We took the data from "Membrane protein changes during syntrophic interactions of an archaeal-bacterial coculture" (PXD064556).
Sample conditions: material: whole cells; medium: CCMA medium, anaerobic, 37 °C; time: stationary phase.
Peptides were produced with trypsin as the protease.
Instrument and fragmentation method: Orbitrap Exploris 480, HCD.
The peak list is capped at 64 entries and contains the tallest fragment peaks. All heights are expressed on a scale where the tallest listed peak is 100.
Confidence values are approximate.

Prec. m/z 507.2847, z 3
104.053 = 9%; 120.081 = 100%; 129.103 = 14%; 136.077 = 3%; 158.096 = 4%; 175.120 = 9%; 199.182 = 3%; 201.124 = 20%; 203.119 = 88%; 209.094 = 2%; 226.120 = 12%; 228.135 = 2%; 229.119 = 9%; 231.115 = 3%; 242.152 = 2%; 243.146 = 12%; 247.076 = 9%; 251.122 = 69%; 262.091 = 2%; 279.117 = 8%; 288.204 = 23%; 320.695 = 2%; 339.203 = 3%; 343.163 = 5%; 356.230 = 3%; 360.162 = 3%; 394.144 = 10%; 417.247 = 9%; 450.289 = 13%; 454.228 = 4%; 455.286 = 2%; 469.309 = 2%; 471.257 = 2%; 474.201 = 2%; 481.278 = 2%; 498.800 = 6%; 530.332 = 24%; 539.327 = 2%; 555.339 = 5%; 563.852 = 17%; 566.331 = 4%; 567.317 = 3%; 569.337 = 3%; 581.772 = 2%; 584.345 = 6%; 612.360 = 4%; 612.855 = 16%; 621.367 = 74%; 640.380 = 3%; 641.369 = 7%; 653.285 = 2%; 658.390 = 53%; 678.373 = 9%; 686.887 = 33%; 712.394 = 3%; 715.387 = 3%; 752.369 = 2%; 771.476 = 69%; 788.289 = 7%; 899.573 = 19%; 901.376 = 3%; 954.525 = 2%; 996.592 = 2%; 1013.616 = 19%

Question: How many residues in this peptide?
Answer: 12 amino acid residues.

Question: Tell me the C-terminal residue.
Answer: R, arginine.

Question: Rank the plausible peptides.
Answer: FMDLNKLQLELR, probability 99%

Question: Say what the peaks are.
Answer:
immonium M 104.053
immonium F 120.081
y1 175.120
int DL-CO 201.124
int LN 228.135
int DL 229.119
int LQ 242.152
int NK 243.146
int MD 247.076
a2 251.122
b2 279.117
y2 288.204
y5-H2O 2+ 320.695
int DLN 343.163
int LNK 356.230
int MDL 360.162
b3 394.144
y3 417.247
y7 2+ 450.289
int DLNK 471.257
int MDLN 474.201
y8-NH3 2+ 498.800
y4 530.332
y9-NH3 2+ 555.339
y9 2+ 563.852
y10-H2O 2+ 612.360
y10-NH3 2+ 612.855
y10 2+ 621.367
y5-H2O 640.380
y5-NH3 641.369
y5 658.390
y11-NH3 2+ 678.373
y11 2+ 686.887
y6 771.476
y7 899.573
y8-NH3 996.592
y8 1013.616

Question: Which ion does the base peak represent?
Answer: You are looking at immonium F at m/z 120.081, which corresponds to the immonium ion of phenylalanine.

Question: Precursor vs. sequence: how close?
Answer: Calc. m/z 507.2816, error +6.2 ppm.

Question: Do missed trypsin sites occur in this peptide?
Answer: 1, located after K6.

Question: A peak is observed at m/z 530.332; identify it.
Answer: The peak at m/z 530.332 is the ion y4, which here means the last 4 residues (LELR), charge 1+.